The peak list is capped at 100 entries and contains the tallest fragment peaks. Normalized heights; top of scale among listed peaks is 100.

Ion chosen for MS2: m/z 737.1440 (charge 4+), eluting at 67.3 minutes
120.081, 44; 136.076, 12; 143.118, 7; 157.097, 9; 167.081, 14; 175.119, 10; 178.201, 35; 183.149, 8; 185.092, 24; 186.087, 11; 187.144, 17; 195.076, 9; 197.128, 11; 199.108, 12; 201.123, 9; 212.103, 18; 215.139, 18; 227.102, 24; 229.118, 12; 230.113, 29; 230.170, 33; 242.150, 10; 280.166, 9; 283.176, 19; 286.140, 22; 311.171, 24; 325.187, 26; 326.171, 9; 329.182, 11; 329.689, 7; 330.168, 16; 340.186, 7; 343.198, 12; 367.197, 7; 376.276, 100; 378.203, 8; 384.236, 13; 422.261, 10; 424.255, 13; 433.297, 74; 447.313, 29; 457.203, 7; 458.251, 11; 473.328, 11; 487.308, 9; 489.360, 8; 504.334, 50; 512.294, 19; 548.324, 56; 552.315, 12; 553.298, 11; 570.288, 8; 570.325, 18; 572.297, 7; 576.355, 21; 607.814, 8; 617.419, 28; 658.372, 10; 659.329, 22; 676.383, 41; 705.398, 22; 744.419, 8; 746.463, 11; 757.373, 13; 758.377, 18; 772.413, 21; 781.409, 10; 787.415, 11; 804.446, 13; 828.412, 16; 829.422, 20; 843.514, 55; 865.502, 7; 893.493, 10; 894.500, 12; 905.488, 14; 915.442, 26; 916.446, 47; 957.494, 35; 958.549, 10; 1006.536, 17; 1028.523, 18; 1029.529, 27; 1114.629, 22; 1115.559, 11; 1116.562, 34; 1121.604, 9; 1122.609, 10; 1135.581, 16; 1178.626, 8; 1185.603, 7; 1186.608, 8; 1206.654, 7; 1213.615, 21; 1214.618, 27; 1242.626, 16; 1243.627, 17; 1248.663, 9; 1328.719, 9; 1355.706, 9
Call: RVQQM[+15.9949]IGQIDGLITQLETTQQDGK[+229.1629] (99%)
Modified residues: oxidation on M5 and a TMT 6/10/11-plex tag on K24 | Chemical formula: C121[13C]4H214N35[15N]O43S | Error: -0.7 ppm | Share of listed intensity explained: 40% | Bond coverage: 17 of 23
Peak identities: y1 (376.28) | y2 (433.30) | y3 (548.32) | y4 (676.38) | y5 (804.45) | y6 (905.49) | y7 (1006.54) | y8 (1135.58) | y9 (1248.66) | b3 (384.24) | b4 (512.29) | b5 (659.33) | b5++ (330.17) | b6 (772.41) | b8 (957.49) | b10 (1185.60) | b11 (1242.63) | b12 (1355.71) | y4-H2O (658.37) | y4-H2O++ (329.69) | y5-NH3 (787.42) | b2-NH3++ (120.08) | b8-CH4SO (893.49) | b10-CH4SO (1121.60) | b11-CH4SO (1178.63) | a6 (744.42) | internal IDG (286.14) | internal ITQ-H2O (325.19) | internal ITQ (343.20) | intact tag (230.17) | b10-CH4SO isotope (1122.61) | b10 isotope (1186.61) | b11 isotope (1243.63)

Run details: The sample comes from Mus musculus. Sample conditions: run type: fraction series; material: liver; genotype: Hlcs floxed; time: 24 h fasted; tmt mix: eGFP-injected control and iCre-injected Hlcs liver knockout; fraction: 15. Proteins were cut into peptides with trypsin. Data were collected with HCD fragmentation on Orbitrap Fusion Lumos.